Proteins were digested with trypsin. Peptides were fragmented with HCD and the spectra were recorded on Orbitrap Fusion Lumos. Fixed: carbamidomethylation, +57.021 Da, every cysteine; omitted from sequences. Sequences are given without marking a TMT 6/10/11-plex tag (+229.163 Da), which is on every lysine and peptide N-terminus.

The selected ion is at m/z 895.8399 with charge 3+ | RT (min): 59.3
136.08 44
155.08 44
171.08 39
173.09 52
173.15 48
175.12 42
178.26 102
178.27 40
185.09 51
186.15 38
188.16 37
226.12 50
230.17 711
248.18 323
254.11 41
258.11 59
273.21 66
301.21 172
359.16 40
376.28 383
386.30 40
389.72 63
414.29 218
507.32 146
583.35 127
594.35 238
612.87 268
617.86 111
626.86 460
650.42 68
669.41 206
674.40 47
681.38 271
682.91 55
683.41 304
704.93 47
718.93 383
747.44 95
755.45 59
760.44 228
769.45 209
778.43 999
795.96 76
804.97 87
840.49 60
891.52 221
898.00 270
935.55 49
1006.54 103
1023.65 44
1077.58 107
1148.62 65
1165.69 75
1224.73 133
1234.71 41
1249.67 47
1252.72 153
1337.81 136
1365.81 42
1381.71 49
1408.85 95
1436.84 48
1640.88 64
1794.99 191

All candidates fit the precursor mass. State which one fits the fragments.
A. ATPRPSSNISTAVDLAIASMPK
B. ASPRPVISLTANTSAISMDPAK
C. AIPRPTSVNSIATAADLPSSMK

The answer is C, AIPRPTSVNSIATAADLPSSMK.

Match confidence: confident, 99%
Interpreted peaks: 376.28 (y1) | 507.32 (y2) | 594.35 (y3) | 681.38 (y4) | 778.43 (y5) | 389.72 (y5^2) | 891.52 (y6) | 1006.54 (y7) | 1077.58 (y8) | 1148.62 (y9) | 1249.67 (y10) | 301.21 (b1) | 414.29 (b2) | 1165.69 (b9) | 583.35 (b9^2) | 1252.72 (b10) | 626.86 (b10^2) | 1365.81 (b11) | 683.41 (b11^2) | 1436.84 (b12) | 718.93 (b12^2) | 769.45 (b13^2) | 804.97 (b14^2) | 840.49 (b15^2) | 1794.99 (b16) | 898.00 (b16^2) | 650.42 (b4-NH3) | 935.55 (b7-NH3) | 1234.71 (b10-H2O) | 617.86 (b10-H2O^2) | 674.40 (b11-H2O^2) | 760.44 (b13-H2O^2) | 795.96 (b14-H2O^2) | 273.21 (a1) | 386.30 (a2) | 1224.73 (a10) | 1337.81 (a11) | 1408.85 (a12) | 155.08 (int(AT-H2O)) | 173.09 (int(AT)) | 185.09 (int(PS)) | 258.11 (int(AAD)) | 359.16 (int(TAAD)) | 230.17 (tag ion)